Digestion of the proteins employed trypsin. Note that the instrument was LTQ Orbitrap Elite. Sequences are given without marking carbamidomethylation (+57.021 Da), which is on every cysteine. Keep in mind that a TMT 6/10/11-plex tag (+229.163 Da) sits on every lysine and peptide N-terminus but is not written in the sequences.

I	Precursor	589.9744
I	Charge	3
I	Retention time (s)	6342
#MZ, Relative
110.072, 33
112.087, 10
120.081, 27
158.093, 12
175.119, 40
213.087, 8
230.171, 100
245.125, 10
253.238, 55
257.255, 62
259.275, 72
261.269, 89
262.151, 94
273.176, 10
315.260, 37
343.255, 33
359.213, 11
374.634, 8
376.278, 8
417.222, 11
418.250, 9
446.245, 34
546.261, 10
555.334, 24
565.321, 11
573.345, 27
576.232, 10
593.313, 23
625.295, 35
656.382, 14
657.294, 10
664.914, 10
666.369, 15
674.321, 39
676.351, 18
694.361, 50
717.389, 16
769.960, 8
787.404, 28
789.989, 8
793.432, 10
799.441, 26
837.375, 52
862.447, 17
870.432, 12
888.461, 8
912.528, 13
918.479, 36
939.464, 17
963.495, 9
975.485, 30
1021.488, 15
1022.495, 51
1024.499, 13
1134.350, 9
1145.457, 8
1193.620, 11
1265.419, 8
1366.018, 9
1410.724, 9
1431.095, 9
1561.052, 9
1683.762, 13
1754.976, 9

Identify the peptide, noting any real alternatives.
SEFTVSTLQEQNR 99%

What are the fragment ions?
112.087 imm. R-NH3
120.081 imm. F
158.093 y_1-NH3+
175.119 y_1+
230.171 whole tag
417.222 y_3+
418.250 a_2+
446.245 b_2+
546.261 y_4+
565.321 a_3+
593.313 b_3+
657.294 y_5-NH3+
666.369 a_4+
674.321 y_5+
676.351 b_4-H2O+
694.361 b_4+
787.404 y_6+
793.432 b_5+
862.447 b_6-H2O+
888.461 y_7+
963.495 b_7-H2O+
975.485 y_8+

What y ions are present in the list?
y1, y3, y4, y5, y6, y7 and y8.

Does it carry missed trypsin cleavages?
The peptide contains none.

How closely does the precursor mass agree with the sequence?
The calculated value is m/z 589.9740, and the resulting error is +0.7 ppm.